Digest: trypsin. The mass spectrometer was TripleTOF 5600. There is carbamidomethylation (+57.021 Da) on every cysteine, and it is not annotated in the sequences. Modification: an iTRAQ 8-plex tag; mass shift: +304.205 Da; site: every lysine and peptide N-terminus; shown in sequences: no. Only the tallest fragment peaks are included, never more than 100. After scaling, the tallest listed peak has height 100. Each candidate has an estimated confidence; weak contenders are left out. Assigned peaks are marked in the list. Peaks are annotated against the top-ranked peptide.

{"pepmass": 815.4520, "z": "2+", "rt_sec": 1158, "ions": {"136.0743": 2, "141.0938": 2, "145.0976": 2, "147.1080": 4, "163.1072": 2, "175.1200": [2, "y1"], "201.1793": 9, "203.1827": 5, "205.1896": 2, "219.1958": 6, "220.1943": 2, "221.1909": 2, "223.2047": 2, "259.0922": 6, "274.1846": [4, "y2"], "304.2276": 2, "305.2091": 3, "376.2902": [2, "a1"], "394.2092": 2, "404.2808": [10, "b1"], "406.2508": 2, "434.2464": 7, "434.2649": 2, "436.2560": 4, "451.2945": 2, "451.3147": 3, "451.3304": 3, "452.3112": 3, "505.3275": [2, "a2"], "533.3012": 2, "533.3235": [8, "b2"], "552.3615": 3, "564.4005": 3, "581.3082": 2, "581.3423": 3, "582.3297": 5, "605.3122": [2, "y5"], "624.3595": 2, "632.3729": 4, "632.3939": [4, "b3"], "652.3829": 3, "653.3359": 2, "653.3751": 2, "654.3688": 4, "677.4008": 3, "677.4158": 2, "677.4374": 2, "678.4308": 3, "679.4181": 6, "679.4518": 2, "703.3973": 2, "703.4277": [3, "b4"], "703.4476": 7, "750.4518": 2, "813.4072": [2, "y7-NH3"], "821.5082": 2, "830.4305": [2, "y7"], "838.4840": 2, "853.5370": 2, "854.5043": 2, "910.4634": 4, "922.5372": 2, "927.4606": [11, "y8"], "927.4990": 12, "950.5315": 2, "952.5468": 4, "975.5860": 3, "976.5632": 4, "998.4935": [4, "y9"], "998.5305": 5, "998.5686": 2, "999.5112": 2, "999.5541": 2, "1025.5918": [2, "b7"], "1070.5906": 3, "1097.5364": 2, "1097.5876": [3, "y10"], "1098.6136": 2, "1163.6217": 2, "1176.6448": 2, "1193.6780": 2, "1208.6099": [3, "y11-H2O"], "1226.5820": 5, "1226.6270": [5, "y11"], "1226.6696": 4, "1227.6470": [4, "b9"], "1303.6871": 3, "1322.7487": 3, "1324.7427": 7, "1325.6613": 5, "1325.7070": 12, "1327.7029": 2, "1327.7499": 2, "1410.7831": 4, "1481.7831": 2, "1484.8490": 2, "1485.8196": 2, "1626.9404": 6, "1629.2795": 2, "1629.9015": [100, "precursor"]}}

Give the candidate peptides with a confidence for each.
VEVAPPQAMEVR
Match confidence: 99%